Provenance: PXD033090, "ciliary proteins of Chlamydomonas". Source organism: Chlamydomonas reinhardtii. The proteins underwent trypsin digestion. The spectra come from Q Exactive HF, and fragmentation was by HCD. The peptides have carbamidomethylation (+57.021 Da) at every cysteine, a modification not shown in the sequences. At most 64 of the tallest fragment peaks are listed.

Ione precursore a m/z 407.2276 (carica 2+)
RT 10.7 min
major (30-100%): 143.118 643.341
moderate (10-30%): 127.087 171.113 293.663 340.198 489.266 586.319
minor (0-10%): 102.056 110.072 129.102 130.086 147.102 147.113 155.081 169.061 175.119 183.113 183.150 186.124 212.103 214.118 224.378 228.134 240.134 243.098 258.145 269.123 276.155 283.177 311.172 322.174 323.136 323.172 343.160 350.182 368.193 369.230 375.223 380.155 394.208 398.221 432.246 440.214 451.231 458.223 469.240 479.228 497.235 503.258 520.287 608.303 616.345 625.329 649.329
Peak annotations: {"imm(E)": 102.056, "internal-GP-CO": 127.087, "y1-H2O+": 129.102, "y1-NH3+": 130.086, "a2+": 143.118, "y1+": 147.113, "internal-GP": 155.081, "b2+": 171.113, "internal-GPG": 212.103, "internal-GGV": 214.118, "b3+": 228.134, "y2-H2O+": 258.145, "internal-GPGG": 269.123, "y2+": 276.155, "y6++": 293.663, "internal-PGGV": 311.172, "y7++": 322.174, "internal-GGVE": 343.160, "y3+": 375.223, "precursor-H2O++": 398.221, "y4+": 432.246, "internal-PGGVE": 440.214, "y5+": 489.266, "b7-H2O+": 520.287, "y6+": 586.319, "y7-H2O+": 625.329, "y7+": 643.341, "b8-H2O+": 649.329}
Best hit: GLGPGGVEK (99%)
Modified residues: none
Monoisotopic mass: 812.4392 Da
Error: +1.8 ppm
Cleavages seen: 7 of 8
Observed mass: 812.441 Da